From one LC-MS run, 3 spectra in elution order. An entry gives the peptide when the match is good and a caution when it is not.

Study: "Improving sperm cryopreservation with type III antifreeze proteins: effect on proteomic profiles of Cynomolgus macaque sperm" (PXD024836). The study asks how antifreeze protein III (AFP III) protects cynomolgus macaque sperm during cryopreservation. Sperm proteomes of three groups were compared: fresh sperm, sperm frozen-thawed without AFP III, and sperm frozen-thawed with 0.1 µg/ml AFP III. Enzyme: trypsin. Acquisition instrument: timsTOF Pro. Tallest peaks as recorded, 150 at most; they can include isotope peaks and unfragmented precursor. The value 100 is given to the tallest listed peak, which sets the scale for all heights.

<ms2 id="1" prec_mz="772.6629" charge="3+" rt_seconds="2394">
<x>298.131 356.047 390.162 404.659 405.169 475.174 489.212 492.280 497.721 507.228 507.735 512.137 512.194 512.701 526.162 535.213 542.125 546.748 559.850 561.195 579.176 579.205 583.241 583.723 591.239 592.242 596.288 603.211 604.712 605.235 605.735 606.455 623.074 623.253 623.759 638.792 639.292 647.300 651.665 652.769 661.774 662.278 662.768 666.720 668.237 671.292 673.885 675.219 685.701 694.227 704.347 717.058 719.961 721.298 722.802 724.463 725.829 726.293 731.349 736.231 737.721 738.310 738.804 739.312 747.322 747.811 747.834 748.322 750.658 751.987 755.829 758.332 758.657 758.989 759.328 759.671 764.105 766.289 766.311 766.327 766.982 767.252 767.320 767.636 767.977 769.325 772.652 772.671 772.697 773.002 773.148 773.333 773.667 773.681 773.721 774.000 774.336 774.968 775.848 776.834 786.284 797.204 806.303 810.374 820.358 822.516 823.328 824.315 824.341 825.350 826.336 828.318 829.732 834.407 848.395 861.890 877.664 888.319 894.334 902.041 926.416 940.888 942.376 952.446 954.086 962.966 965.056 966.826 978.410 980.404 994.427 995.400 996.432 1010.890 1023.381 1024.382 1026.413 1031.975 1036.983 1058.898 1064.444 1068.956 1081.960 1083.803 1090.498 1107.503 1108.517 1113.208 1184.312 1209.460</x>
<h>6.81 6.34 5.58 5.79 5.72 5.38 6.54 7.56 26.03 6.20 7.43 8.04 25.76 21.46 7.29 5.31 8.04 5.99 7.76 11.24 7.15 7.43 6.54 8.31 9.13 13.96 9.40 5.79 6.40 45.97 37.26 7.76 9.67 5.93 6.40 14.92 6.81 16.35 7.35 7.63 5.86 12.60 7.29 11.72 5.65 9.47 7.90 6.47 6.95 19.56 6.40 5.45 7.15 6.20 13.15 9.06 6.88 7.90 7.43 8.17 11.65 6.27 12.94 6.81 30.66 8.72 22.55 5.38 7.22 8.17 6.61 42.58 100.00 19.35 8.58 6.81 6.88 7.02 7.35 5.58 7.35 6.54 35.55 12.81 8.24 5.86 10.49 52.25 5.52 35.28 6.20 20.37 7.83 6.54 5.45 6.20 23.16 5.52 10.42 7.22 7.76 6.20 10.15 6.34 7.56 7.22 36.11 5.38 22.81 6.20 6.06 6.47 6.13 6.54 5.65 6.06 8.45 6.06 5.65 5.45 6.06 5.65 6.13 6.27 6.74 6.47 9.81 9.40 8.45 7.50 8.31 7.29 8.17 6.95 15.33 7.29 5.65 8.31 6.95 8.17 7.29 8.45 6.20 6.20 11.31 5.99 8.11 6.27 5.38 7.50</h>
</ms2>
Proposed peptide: HC[+57.0215]SGHDLSEWLK[+43.0058]GC[+57.0215]DMNVK
How sure: about even, 40%
Other candidates: none of these (about even, 60%)
Assigned peaks:
* 497.721 = y8 2+
* 512.194 = b9 2+
* 561.195 = b5-H2O
* 579.205 = b5
* 605.235 = b10 2+
* 605.735 = b10 2+ iso1
* 638.792 = y10-NH3 2+
* 639.292 = y10-NH3 2+ iso1
* 647.300 = y10 2+
* 652.769 = b11-H2O 2+
* 661.774 = b11 2+
* 694.227 = b6
* 738.310 = b12-H2O 2+
* 738.804 = b12-NH3 2+
* 739.312 = b12-NH3 2+ iso1
* 747.322 = b12 2+
* 766.311 = y6
* 766.982 = prec-NH3 3+
* 767.320 = b13-NH3 2+
* 806.303 = y7-NH3
* 823.328 = y7
* 894.334 = b8
* 994.427 = y8
* 1023.381 = b9
* 1024.382 = b9 iso1
* 1090.498 = y9-NH3
* 1107.503 = y9
* 1209.460 = b10

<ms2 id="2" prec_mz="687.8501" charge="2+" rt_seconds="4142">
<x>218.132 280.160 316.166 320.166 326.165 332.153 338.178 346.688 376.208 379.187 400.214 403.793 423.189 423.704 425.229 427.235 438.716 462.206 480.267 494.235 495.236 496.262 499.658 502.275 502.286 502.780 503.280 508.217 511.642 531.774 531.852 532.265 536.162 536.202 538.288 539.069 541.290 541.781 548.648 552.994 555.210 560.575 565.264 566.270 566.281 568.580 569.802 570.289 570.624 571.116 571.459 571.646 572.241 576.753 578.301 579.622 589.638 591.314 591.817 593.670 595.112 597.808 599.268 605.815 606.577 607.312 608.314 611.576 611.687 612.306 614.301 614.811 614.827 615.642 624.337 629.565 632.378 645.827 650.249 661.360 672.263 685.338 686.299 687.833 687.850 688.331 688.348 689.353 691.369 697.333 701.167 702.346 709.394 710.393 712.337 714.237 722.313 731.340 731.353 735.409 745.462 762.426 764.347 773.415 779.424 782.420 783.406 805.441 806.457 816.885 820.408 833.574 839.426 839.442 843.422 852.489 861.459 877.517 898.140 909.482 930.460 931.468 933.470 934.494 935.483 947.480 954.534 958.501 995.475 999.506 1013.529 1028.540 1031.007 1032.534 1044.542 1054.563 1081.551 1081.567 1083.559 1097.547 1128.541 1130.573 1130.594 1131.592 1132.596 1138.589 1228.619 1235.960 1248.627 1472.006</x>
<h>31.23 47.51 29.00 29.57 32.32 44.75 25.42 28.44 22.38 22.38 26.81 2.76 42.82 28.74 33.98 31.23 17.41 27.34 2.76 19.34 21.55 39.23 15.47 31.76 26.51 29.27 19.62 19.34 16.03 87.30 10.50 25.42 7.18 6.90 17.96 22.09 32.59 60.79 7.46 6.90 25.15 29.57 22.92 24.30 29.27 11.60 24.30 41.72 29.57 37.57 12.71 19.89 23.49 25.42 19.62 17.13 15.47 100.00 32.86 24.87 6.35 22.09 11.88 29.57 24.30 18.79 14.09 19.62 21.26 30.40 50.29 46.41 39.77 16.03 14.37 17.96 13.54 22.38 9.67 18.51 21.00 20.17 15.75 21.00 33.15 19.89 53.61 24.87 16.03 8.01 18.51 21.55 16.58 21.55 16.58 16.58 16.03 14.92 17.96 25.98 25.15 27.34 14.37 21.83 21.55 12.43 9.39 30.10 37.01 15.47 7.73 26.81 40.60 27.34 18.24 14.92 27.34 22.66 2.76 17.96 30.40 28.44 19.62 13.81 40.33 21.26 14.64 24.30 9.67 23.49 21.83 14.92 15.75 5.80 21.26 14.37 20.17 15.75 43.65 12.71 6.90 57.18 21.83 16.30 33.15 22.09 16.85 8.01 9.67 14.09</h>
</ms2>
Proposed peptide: FPSLSLHGIEGAF
How sure: more likely than not, 65%
Other candidates: none of these (less likely, 35%)
Assigned peaks:
* 423.189 = y4
* 427.235 = b4-H2O
* 541.290 = b10 2+
* 569.802 = b11 2+
* 712.337 = y7-H2O
* 782.420 = b7
* 839.442 = b8
* 843.422 = y8
* 930.460 = y9
* 931.468 = y9 iso1
* 1081.551 = b10
* 1130.594 = y11
* 1131.592 = y11 iso1
* 1138.589 = b11

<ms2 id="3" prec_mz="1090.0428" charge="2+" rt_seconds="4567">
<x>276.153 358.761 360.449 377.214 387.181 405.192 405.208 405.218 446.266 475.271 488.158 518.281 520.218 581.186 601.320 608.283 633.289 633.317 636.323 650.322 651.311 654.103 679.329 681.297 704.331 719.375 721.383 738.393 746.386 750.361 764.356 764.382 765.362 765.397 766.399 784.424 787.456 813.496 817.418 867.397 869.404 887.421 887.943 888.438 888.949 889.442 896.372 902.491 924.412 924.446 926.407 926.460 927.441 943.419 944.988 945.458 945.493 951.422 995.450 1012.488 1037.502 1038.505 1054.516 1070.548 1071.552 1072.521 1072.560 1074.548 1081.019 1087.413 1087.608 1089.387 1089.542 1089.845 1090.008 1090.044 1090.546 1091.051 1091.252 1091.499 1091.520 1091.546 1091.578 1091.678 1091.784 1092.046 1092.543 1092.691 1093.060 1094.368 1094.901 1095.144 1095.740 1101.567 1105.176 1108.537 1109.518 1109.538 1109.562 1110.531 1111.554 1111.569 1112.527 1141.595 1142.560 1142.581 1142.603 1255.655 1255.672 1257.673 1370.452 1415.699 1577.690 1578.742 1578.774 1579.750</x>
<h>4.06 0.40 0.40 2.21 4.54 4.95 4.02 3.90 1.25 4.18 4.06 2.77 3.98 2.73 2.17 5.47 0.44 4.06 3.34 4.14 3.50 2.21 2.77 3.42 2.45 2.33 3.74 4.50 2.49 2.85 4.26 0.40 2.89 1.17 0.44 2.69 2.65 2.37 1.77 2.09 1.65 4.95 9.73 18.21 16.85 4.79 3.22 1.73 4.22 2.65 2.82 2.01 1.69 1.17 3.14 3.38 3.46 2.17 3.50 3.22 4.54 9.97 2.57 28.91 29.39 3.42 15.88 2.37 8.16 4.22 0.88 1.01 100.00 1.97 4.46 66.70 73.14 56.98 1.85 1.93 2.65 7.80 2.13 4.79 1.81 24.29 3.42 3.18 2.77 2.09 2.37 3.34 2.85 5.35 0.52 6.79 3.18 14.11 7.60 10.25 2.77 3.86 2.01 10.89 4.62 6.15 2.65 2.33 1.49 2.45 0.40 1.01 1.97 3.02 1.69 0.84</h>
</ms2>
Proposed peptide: YQLPVYC[+57.0215]LAPPIN[+0.9840]MIEEK
How sure: highly likely, 85%
Other candidates: none of these (less likely, 15%)
Share of listed intensity explained: 44%
Backbone bonds with an ion: 10 of 17
Assigned peaks:
* 276.153 = y2
* 377.214 = a3
* 387.181 = y3-H2O
* 405.192 = y3
* 405.218 = b3
* 518.281 = y4
* 520.218 = int(PVYC[+57.0215])
* 746.386 = b6-H2O
* 764.356 = y6
* 764.382 = b6
* 765.362 = y6 iso1
* 887.943 = y15 2+
* 888.438 = y15 2+ iso1
* 924.412 = b7
* 1037.502 = b8
* 1054.516 = y9-NH3
* 1071.552 = y9
* 1072.560 = y9 iso1
* 1081.019 = prec-H2O 2+
* 1090.044 = prec 2+
* 1090.546 = prec 2+ iso1
* 1091.051 = prec 2+ iso2
* 1108.537 = b9
* 1142.581 = y10
* 1255.655 = y11
* 1415.699 = y12
* 1578.742 = y13
* 1579.750 = y13 iso1